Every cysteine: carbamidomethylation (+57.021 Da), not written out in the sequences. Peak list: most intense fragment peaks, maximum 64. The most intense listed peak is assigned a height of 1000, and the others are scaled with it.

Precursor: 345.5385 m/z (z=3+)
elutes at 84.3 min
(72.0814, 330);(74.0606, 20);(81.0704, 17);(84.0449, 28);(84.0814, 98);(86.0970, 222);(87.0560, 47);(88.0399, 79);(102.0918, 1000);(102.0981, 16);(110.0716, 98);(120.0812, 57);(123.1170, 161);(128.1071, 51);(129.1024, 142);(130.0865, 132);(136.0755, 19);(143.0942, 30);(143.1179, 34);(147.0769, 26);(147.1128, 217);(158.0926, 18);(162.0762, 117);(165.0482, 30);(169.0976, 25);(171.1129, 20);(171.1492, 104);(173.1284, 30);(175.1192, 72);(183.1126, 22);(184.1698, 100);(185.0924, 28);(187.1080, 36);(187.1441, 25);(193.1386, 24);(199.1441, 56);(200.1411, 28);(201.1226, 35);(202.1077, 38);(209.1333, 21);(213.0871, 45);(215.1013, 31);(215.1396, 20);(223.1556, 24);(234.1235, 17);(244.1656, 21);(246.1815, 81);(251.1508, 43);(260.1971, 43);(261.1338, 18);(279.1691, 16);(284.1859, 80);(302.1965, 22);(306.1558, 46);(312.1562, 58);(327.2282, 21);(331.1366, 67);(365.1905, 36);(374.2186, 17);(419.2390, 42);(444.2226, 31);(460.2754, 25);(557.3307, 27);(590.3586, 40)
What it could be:
1. NLHIPDVVK, firm
Modified residues: none
Precursor mass error: +1.6 ppm
Matched intensity: 37%
Cleavages seen: 6 of 8
Source protein: MRH domain-containing protein (CELE_F48E8.4, Q09396)
Residues: 313-321
Measured neutral mass: 1033.594 Da
Residues whose order the peaks leave open: N1-H3
Peak labels:
72.0814	imm V
86.0970	imm L/I
147.1128	y1
129.1024	y1-H2O
130.0865	y1-NH3
84.0814	imm K-NH3
110.0716	imm H
246.1815	y2
88.0399	imm D
312.1562	int PDV
87.0560	a1
365.1905	b3
173.1284	y3²⁺
200.1411	a2
557.3307	y5
460.2754	y4
74.0606	y1²⁺
279.1691	y5²⁺

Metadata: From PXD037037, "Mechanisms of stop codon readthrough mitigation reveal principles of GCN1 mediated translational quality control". Organisms in this study: Caenorhabditis elegans and Homo sapiens. The peptides result from digestion with trypsin. Instrument = Q Exactive HF; fragmentation = HCD.